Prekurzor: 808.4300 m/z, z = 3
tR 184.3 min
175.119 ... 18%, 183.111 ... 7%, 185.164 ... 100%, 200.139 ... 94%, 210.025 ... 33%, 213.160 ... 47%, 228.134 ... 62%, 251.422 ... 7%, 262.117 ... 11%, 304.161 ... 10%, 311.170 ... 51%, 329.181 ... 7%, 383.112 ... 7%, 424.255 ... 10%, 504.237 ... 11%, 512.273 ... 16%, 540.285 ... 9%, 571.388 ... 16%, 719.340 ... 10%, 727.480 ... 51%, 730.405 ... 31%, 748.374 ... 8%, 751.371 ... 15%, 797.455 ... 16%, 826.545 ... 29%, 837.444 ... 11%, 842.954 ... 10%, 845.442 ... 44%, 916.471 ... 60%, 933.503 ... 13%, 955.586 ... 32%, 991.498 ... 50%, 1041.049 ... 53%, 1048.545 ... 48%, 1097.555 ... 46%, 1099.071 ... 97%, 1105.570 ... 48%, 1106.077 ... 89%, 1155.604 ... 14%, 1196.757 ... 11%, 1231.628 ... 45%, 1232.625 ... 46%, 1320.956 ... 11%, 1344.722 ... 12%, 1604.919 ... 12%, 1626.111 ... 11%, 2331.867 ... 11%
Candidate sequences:
- NLTLAQTEAHIMALADILAEER, 99%
Modifications: none
Chemical formula: C104H175N29O35S
Error: +6.4 ppm
Bonds covered: 11 of 21
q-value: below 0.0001
Species: Caenorhabditis elegans
Neutral mass: 2422.268 Da
Stretches of unproven order: N1-L2, A5-H10, M12-L14, A19-E20
Identified fragments: {"y1 +R": 175.12, "y2 +E": 304.16, "y4 +AE": 504.24, "y6 +IL": 730.41, "y7 +D": 845.44, "y8 +A": 916.47, "y11 +MAL": 1231.63, "y12 +I": 1344.72, "y18 2+": 991.50, "b2 +NL": 228.13, "b3 +T": 329.18, "b10 2+": 540.29, "b3-H2O": 311.17, "b4-H2O": 424.26, "a2": 200.14, "y11 M+1": 1232.63}

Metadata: Organism(s): Caenorhabditis elegans. Sample conditions: material: whole worms; extract: tryptic digest of worm lysate. Protein cleavage by trypsin. The instrument was Q Exactive.